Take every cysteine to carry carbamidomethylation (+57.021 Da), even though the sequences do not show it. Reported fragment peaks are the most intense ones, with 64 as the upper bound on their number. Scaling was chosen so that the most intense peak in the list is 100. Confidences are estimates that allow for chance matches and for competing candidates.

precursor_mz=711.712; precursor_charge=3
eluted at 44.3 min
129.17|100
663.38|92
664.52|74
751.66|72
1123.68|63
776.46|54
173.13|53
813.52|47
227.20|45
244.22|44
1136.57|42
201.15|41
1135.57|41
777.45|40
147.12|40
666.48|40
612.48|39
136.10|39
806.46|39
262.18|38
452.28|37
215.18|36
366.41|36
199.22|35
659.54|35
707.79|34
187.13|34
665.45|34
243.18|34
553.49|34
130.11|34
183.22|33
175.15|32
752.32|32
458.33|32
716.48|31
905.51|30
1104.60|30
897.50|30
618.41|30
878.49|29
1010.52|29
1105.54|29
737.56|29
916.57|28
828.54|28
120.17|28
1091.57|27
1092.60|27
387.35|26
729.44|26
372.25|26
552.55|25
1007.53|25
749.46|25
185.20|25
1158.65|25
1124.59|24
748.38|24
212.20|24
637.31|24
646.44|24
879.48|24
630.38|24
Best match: TLHSGAVACIPNVSNPVAVAR
Confidence: high
Chemical formula: C91H153N29O28S; Monoisotopic mass: 2132.1161 Da; Share of listed intensity explained: 17%; Bond coverage: 8 of 20; From protein: Asparaginase (A0A913XMH0); Protein positions: 100-120; Measured neutral mass: 2132.114 Da; Residues whose order the peaks leave open: T1-L2, H3-V7, P11-V13, S14-N15, P16-A20
Fragment ions:
129.17|100 <none>
663.38|92 <none>
664.52|74 <none>
751.66|72 <none>
1123.68|63 <y11>
776.46|54 <none>
173.13|53 <none>
813.52|47 <y8>
227.20|45 <none>
244.22|44 <none>
1136.57|42 <none>
201.15|41 <none>
1135.57|41 <none>
777.45|40 <none>
147.12|40 <none>
666.48|40 <b7>
612.48|39 <y6>
136.10|39 <none>
806.46|39 <none>
262.18|38 <none>
452.28|37 <none>
215.18|36 <b2>
366.41|36 <none>
199.22|35 <none>
659.54|35 <none>
707.79|34 <none>
187.13|34 <a2>
665.45|34 <none>
243.18|34 <none>
553.49|34 <none>
130.11|34 <none>
183.22|33 <none>
175.15|32 <y1>
752.32|32 <none>
458.33|32 <none>
716.48|31 <none>
905.51|30 <none>
1104.60|30 <none>
897.50|30 <b9>
618.41|30 <none>
878.49|29 <none>
1010.52|29 <b10>
1105.54|29 <none>
737.56|29 <b8>
916.57|28 <none>
828.54|28 <none>
120.17|28 <none>
1091.57|27 <none>
1092.60|27 <none>
387.35|26 <none>
729.44|26 <none>
372.25|26 <none>
552.55|25 <none>
1007.53|25 <none>
749.46|25 <none>
185.20|25 <none>
1158.65|25 <none>
1124.59|24 <y11 13C>
748.38|24 <none>
212.20|24 <none>
637.31|24 <none>
646.44|24 <none>
879.48|24 <none>
630.38|24 <none>

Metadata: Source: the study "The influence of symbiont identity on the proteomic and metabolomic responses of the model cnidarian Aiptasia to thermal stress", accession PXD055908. Source organism: Exaiptasia diaphana. Sample details: material: host tissue fraction (symbionts removed). The sample was digested using trypsin. Instrument used: Orbitrap Fusion Lumos. Fragmentation used: HCD. MS2 resolution: low (0.5 m/z tolerance).